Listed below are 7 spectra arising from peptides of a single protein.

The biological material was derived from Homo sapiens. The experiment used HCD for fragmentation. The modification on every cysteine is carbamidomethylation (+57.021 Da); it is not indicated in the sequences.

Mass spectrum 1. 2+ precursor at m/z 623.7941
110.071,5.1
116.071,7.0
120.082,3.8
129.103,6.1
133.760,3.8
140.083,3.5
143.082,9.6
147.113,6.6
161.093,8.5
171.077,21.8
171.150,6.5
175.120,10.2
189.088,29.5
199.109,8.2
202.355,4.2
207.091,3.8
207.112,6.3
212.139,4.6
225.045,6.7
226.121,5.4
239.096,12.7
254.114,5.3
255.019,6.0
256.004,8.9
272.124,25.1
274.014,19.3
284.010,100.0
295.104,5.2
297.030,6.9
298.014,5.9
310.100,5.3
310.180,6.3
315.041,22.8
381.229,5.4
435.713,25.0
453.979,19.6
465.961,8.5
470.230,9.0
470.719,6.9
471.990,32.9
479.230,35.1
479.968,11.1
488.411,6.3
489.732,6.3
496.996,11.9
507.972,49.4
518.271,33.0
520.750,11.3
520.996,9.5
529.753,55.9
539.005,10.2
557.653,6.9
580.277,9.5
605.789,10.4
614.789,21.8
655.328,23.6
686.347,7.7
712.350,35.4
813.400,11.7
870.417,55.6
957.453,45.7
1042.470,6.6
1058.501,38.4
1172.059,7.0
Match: STTSGTGHNQTR 0.99
Marked peaks:
110.071,5.1 Imm-H
116.071,7.0 n/a
120.082,3.8 n/a
129.103,6.1 n/a
133.760,3.8 n/a
140.083,3.5 n/a
143.082,9.6 n/a
147.113,6.6 n/a
161.093,8.5 a(2)+
171.077,21.8 b(2)-H2O+
171.150,6.5 n/a
175.120,10.2 y(1)+
189.088,29.5 b(2)+
199.109,8.2 n/a
202.355,4.2 n/a
207.091,3.8 n/a
207.112,6.3 n/a
212.139,4.6 n/a
225.045,6.7 n/a
226.121,5.4 n/a
239.096,12.7 n/a
254.114,5.3 n/a
255.019,6.0 n/a
256.004,8.9 n/a
272.124,25.1 b(3)-H2O+
274.014,19.3 n/a
284.010,100.0 n/a
295.104,5.2 n/a
297.030,6.9 n/a
298.014,5.9 n/a
310.100,5.3 n/a
310.180,6.3 n/a
315.041,22.8 n/a
381.229,5.4 n/a
435.713,25.0 y(8)++
453.979,19.6 n/a
465.961,8.5 n/a
470.230,9.0 n/a
470.719,6.9 y(9)-NH3++
471.990,32.9 n/a
479.230,35.1 y(9)++
479.968,11.1 n/a
488.411,6.3 n/a
489.732,6.3 n/a
496.996,11.9 n/a
507.972,49.4 n/a
518.271,33.0 y(4)+
520.750,11.3 y(10)-H2O++
520.996,9.5 n/a
529.753,55.9 y(10)++
539.005,10.2 n/a
557.653,6.9 n/a
580.277,9.5 y(11)++
605.789,10.4 n/a
614.789,21.8 p-H2O++
655.328,23.6 y(5)+
686.347,7.7 n/a
712.350,35.4 y(6)+
813.400,11.7 y(7)+
870.417,55.6 y(8)+
957.453,45.7 y(9)+
1042.470,6.6 n/a
1058.501,38.4 y(10)+
1172.059,7.0 n/a

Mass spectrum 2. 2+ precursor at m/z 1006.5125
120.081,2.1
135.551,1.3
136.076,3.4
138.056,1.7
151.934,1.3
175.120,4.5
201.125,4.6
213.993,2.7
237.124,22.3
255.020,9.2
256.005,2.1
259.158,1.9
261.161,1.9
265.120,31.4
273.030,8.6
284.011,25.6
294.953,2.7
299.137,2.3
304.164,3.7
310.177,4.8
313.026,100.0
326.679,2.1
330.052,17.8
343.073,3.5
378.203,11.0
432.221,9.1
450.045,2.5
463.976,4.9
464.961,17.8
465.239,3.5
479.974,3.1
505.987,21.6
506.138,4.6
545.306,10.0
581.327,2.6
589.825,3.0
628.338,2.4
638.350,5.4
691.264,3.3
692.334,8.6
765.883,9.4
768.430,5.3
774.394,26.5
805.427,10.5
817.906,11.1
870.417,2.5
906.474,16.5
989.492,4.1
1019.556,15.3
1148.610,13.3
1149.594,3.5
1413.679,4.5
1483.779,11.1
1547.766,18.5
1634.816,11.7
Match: TYISPSNTELTLM(ox)IQER 0.99
Marked peaks:
120.081,2.1 n/a
135.551,1.3 n/a
136.076,3.4 Imm-Y
138.056,1.7 n/a
151.934,1.3 n/a
175.120,4.5 y(1)+
201.125,4.6 int(IS)
213.993,2.7 n/a
237.124,22.3 a(2)+
255.020,9.2 n/a
256.005,2.1 n/a
259.158,1.9 n/a
261.161,1.9 n/a
265.120,31.4 b(2)+
273.030,8.6 n/a
284.011,25.6 n/a
294.953,2.7 n/a
299.137,2.3 int(PSN)
304.164,3.7 y(2)+
310.177,4.8 n/a
313.026,100.0 n/a
326.679,2.1 n/a
330.052,17.8 n/a
343.073,3.5 n/a
378.203,11.0 b(3)+
432.221,9.1 y(3)+
450.045,2.5 n/a
463.976,4.9 n/a
464.961,17.8 n/a
465.239,3.5 b(4)+
479.974,3.1 n/a
505.987,21.6 n/a
506.138,4.6 n/a
545.306,10.0 y(4)+
581.327,2.6 n/a
589.825,3.0 n/a
628.338,2.4 n/a
638.350,5.4 n/a
691.264,3.3 n/a
692.334,8.6 y(5)+
765.883,9.4 y(13)-NH3++
768.430,5.3 n/a
774.394,26.5 y(13)++
805.427,10.5 y(6)+
817.906,11.1 y(14)++
870.417,2.5 n/a
906.474,16.5 y(7)+
989.492,4.1 n/a
1019.556,15.3 y(8)+
1148.610,13.3 y(9)+
1149.594,3.5 n/a
1413.679,4.5 n/a
1483.779,11.1 y(13)-CH4SO+
1547.766,18.5 y(13)+
1634.816,11.7 y(14)+

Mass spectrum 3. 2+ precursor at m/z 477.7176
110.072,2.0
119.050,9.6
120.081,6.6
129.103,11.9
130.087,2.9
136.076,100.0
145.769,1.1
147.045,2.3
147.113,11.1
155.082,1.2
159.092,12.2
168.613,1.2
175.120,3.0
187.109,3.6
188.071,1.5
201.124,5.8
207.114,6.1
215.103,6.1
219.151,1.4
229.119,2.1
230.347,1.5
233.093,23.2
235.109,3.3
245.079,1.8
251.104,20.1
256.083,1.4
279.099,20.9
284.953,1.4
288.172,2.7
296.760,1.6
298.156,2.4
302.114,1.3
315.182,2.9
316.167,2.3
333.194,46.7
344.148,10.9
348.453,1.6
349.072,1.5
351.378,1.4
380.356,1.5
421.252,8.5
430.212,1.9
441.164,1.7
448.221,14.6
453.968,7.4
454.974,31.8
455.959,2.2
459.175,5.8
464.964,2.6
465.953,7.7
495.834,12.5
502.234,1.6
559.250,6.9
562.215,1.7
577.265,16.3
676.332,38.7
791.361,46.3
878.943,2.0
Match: YDVEDWK 0.99
Marked peaks:
110.072,2.0 n/a
119.050,9.6 n/a
120.081,6.6 n/a
129.103,11.9 y(1)-H2O+
130.087,2.9 y(1)-NH3+
136.076,100.0 Imm-Y
145.769,1.1 n/a
147.045,2.3 n/a
147.113,11.1 y(1)+
155.082,1.2 n/a
159.092,12.2 Imm-W
168.613,1.2 n/a
175.120,3.0 n/a
187.109,3.6 int(DV-CO)
188.071,1.5 n/a
201.124,5.8 int(VE-CO)
207.114,6.1 n/a
215.103,6.1 int(DV)
219.151,1.4 n/a
229.119,2.1 int(VE)
230.347,1.5 n/a
233.093,23.2 n/a
235.109,3.3 n/a
245.079,1.8 int(ED)
251.104,20.1 a(2)+
256.083,1.4 n/a
279.099,20.9 b(2)+
284.953,1.4 n/a
288.172,2.7 n/a
296.760,1.6 n/a
298.156,2.4 n/a
302.114,1.3 int(DW)
315.182,2.9 y(2)-H2O+
316.167,2.3 y(2)-NH3+
333.194,46.7 y(2)+
344.148,10.9 int(DVE)
348.453,1.6 n/a
349.072,1.5 n/a
351.378,1.4 n/a
380.356,1.5 n/a
421.252,8.5 n/a
430.212,1.9 y(3)-H2O+
441.164,1.7 n/a
448.221,14.6 y(3)+
453.968,7.4 n/a
454.974,31.8 n/a
455.959,2.2 n/a
459.175,5.8 int(DVED)
464.964,2.6 n/a
465.953,7.7 n/a
495.834,12.5 n/a
502.234,1.6 n/a
559.250,6.9 y(4)-H2O+
562.215,1.7 n/a
577.265,16.3 y(4)+
676.332,38.7 y(5)+
791.361,46.3 y(6)+
878.943,2.0 n/a

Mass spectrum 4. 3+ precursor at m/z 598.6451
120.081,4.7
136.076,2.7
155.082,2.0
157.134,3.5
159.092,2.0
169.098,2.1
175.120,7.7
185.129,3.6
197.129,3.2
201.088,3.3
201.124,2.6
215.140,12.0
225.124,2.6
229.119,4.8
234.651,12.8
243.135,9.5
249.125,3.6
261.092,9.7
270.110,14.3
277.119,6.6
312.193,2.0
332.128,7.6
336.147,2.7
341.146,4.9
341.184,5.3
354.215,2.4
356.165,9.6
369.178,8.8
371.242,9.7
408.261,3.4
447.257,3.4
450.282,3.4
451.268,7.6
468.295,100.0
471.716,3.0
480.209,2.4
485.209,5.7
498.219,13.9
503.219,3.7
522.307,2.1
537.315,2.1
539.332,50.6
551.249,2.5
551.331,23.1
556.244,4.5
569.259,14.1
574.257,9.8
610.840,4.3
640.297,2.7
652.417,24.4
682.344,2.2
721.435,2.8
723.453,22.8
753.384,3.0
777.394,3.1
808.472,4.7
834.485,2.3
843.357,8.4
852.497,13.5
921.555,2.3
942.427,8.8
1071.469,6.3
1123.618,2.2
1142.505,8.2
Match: ELMEAPGDVEALAPPVR 0.99
Marked peaks:
120.081,4.7 n/a
136.076,2.7 n/a
155.082,2.0 int(PG)
157.134,3.5 int(AL-CO)
159.092,2.0 n/a
169.098,2.1 int(AP)
175.120,7.7 y(1)+
185.129,3.6 int(AL)
197.129,3.2 int(PV)
201.088,3.3 int(EA)
201.124,2.6 int(VE-CO)
215.140,12.0 a(2)+
225.124,2.6 b(2)-H2O+
229.119,4.8 int(VE)
234.651,12.8 y(4)++
243.135,9.5 b(2)+
249.125,3.6 n/a
261.092,9.7 int(ME)
270.110,14.3 int(PGD)
277.119,6.6 n/a
312.193,2.0 n/a
332.128,7.6 int(MEA)
336.147,2.7 n/a
341.146,4.9 int(APGD)
341.184,5.3 n/a
354.215,2.4 y(3)-NH3+
356.165,9.6 b(3)-H2O+
369.178,8.8 int(PGDV)
371.242,9.7 y(3)+
408.261,3.4 n/a
447.257,3.4 n/a
450.282,3.4 y(4)-H2O+
451.268,7.6 y(4)-NH3+
468.295,100.0 y(4)+
471.716,3.0 n/a
480.209,2.4 n/a
485.209,5.7 b(4)-H2O+
498.219,13.9 int(PGDVE)
503.219,3.7 b(4)+
522.307,2.1 y(5)-NH3+
537.315,2.1 n/a
539.332,50.6 y(5)+
551.249,2.5 n/a
551.331,23.1 n/a
556.244,4.5 b(5)-H2O+
569.259,14.1 int(PGDVEA)
574.257,9.8 b(5)+
610.840,4.3 y(12)++
640.297,2.7 n/a
652.417,24.4 y(6)+
682.344,2.2 n/a
721.435,2.8 n/a
723.453,22.8 y(7)+
753.384,3.0 n/a
777.394,3.1 n/a
808.472,4.7 n/a
834.485,2.3 y(8)-H2O+
843.357,8.4 b(8)+
852.497,13.5 y(8)+
921.555,2.3 n/a
942.427,8.8 b(9)+
1071.469,6.3 b(10)+
1123.618,2.2 y(11)+
1142.505,8.2 b(11)+

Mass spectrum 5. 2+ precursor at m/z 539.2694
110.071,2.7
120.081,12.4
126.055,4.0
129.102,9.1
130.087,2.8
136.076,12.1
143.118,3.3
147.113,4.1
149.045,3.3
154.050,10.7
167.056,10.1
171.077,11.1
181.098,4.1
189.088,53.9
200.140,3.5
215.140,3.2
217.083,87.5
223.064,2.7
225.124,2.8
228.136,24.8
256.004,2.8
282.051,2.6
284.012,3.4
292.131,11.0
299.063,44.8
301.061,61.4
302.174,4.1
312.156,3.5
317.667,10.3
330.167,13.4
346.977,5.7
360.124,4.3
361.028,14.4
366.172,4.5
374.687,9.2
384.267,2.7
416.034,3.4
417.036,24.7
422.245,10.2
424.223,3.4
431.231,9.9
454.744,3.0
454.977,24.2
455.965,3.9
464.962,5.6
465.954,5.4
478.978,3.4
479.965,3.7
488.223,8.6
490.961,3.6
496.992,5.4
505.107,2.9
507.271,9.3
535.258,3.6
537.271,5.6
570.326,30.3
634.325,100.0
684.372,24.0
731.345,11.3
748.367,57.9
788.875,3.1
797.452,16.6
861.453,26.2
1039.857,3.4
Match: SEINPDM(ox)KK 0.99
Marked peaks:
110.071,2.7 n/a
120.081,12.4 n/a
126.055,4.0 n/a
129.102,9.1 y(1)-H2O+
130.087,2.8 y(1)-NH3+
136.076,12.1 n/a
143.118,3.3 n/a
147.113,4.1 y(1)+
149.045,3.3 n/a
154.050,10.7 n/a
167.056,10.1 n/a
171.077,11.1 n/a
181.098,4.1 n/a
189.088,53.9 a(2)+
200.140,3.5 int(IN-CO)
215.140,3.2 n/a
217.083,87.5 b(2)+
223.064,2.7 n/a
225.124,2.8 n/a
228.136,24.8 int(IN)
256.004,2.8 n/a
282.051,2.6 n/a
284.012,3.4 n/a
292.131,11.0 n/a
299.063,44.8 n/a
301.061,61.4 n/a
302.174,4.1 a(3)+
312.156,3.5 b(3)-H2O+
317.667,10.3 y(5)++
330.167,13.4 b(3)+
346.977,5.7 n/a
360.124,4.3 int(PDM(ox))
361.028,14.4 n/a
366.172,4.5 y(6)-NH3++
374.687,9.2 y(6)++
384.267,2.7 n/a
416.034,3.4 n/a
417.036,24.7 n/a
422.245,10.2 y(3)+
424.223,3.4 n/a
431.231,9.9 y(7)++
454.744,3.0 n/a
454.977,24.2 n/a
455.965,3.9 n/a
464.962,5.6 n/a
465.954,5.4 n/a
478.978,3.4 n/a
479.965,3.7 n/a
488.223,8.6 int(PDM(ox)K)
490.961,3.6 n/a
496.992,5.4 n/a
505.107,2.9 n/a
507.271,9.3 p-CH4SO++
535.258,3.6 n/a
537.271,5.6 y(4)+
570.326,30.3 y(5)-CH4SO+
634.325,100.0 y(5)+
684.372,24.0 y(6)-CH4SO+
731.345,11.3 y(6)-NH3+
748.367,57.9 y(6)+
788.875,3.1 n/a
797.452,16.6 y(7)-CH4SO+
861.453,26.2 y(7)+
1039.857,3.4 n/a

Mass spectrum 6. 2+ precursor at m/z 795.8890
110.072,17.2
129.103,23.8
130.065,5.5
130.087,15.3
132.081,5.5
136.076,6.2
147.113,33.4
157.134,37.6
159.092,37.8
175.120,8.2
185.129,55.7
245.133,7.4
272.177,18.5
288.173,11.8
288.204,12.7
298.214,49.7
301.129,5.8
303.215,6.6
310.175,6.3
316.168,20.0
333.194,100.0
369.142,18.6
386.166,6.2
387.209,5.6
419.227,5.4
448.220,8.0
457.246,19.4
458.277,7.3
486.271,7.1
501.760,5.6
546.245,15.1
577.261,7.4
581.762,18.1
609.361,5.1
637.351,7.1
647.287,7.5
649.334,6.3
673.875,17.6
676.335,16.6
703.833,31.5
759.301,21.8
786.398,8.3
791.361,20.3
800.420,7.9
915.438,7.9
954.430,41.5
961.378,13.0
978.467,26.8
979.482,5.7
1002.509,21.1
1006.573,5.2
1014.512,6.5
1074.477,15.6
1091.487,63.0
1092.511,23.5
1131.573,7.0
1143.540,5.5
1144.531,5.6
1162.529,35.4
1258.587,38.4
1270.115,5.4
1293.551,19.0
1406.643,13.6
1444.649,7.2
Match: AILMAHYDVEDWK 0.99
Marked peaks:
110.072,17.2 Imm-H
129.103,23.8 y(1)-H2O+
130.065,5.5 n/a
130.087,15.3 y(1)-NH3+
132.081,5.5 n/a
136.076,6.2 Imm-Y
147.113,33.4 y(1)+
157.134,37.6 a(2)+
159.092,37.8 Imm-W
175.120,8.2 n/a
185.129,55.7 b(2)+
245.133,7.4 int(LM)
272.177,18.5 n/a
288.173,11.8 n/a
288.204,12.7 n/a
298.214,49.7 b(3)+
301.129,5.8 int(HY)
303.215,6.6 n/a
310.175,6.3 b(6)-H2O++
316.168,20.0 y(2)-NH3+
333.194,100.0 y(2)+
369.142,18.6 n/a
386.166,6.2 n/a
387.209,5.6 n/a
419.227,5.4 n/a
448.220,8.0 y(3)+
457.246,19.4 n/a
458.277,7.3 n/a
486.271,7.1 n/a
501.760,5.6 n/a
546.245,15.1 y(8)++
577.261,7.4 y(4)+
581.762,18.1 y(9)++
609.361,5.1 a(6)+
637.351,7.1 b(6)+
647.287,7.5 y(10)++
649.334,6.3 n/a
673.875,17.6 n/a
676.335,16.6 y(5)+
703.833,31.5 y(11)++
759.301,21.8 n/a
786.398,8.3 n/a
791.361,20.3 y(6)+
800.420,7.9 b(7)+
915.438,7.9 b(8)+
954.430,41.5 y(7)+
961.378,13.0 n/a
978.467,26.8 n/a
979.482,5.7 n/a
1002.509,21.1 n/a
1006.573,5.2 n/a
1014.512,6.5 b(9)+
1074.477,15.6 n/a
1091.487,63.0 y(8)+
1092.511,23.5 n/a
1131.573,7.0 n/a
1143.540,5.5 b(10)+
1144.531,5.6 n/a
1162.529,35.4 y(9)+
1258.587,38.4 b(11)+
1270.115,5.4 n/a
1293.551,19.0 y(10)+
1406.643,13.6 y(11)+
1444.649,7.2 b(12)+

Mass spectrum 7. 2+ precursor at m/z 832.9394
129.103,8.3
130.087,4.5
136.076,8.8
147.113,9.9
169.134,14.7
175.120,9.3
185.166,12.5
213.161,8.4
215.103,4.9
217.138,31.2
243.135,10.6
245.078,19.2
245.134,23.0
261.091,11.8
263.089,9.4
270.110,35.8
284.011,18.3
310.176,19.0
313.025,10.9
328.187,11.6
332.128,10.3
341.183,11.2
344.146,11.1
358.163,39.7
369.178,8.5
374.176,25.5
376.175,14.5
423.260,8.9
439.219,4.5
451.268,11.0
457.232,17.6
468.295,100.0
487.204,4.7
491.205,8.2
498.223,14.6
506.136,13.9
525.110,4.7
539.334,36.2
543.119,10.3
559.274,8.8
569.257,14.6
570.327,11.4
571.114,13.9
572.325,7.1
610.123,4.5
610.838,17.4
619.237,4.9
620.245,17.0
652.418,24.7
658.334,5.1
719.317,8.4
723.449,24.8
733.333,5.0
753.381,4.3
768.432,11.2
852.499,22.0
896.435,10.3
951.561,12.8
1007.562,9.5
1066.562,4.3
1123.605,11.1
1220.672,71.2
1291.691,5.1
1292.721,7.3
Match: LMEAPGDVEALAPPVR 0.99
Marked peaks:
129.103,8.3 n/a
130.087,4.5 n/a
136.076,8.8 n/a
147.113,9.9 n/a
169.134,14.7 n/a
175.120,9.3 y(1)+
185.166,12.5 n/a
213.161,8.4 n/a
215.103,4.9 int(DV)
217.138,31.2 a(2)+
243.135,10.6 n/a
245.078,19.2 n/a
245.134,23.0 b(2)+
261.091,11.8 int(ME)
263.089,9.4 n/a
270.110,35.8 int(PGD)
284.011,18.3 n/a
310.176,19.0 n/a
313.025,10.9 n/a
328.187,11.6 n/a
332.128,10.3 int(MEA)
341.183,11.2 n/a
344.146,11.1 int(DVE)
358.163,39.7 n/a
369.178,8.5 int(PGDV)
374.176,25.5 b(3)+
376.175,14.5 n/a
423.260,8.9 n/a
439.219,4.5 n/a
451.268,11.0 y(4)-NH3+
457.232,17.6 n/a
468.295,100.0 y(4)+
487.204,4.7 n/a
491.205,8.2 n/a
498.223,14.6 int(PGDVE)
506.136,13.9 n/a
525.110,4.7 n/a
539.334,36.2 y(5)+
543.119,10.3 n/a
559.274,8.8 n/a
569.257,14.6 int(PGDVEA)
570.327,11.4 n/a
571.114,13.9 n/a
572.325,7.1 n/a
610.123,4.5 n/a
610.838,17.4 y(12)++
619.237,4.9 n/a
620.245,17.0 n/a
652.418,24.7 y(6)+
658.334,5.1 n/a
719.317,8.4 n/a
723.449,24.8 y(7)+
733.333,5.0 n/a
753.381,4.3 n/a
768.432,11.2 n/a
852.499,22.0 y(8)+
896.435,10.3 n/a
951.561,12.8 y(9)+
1007.562,9.5 n/a
1066.562,4.3 n/a
1123.605,11.1 y(11)+
1220.672,71.2 y(12)+
1291.691,5.1 y(13)+
1292.721,7.3 n/a

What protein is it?
Adhesion G protein-coupled receptor E5 (ADGRE5, P48960).

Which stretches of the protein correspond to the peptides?
ELMEAPGDVEALAPPVR (307-323), LMEAPGDVEALAPPVR (308-323), TYISPSNTELTLMIQER (351-367), AILMAHYDVEDWK (534-546), YDVEDWK (540-546), SEINPDMKK (723-731), STTSGTGHNQTR (815-826).

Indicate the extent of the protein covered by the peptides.
Of 835 residues, they cover 68 (8%).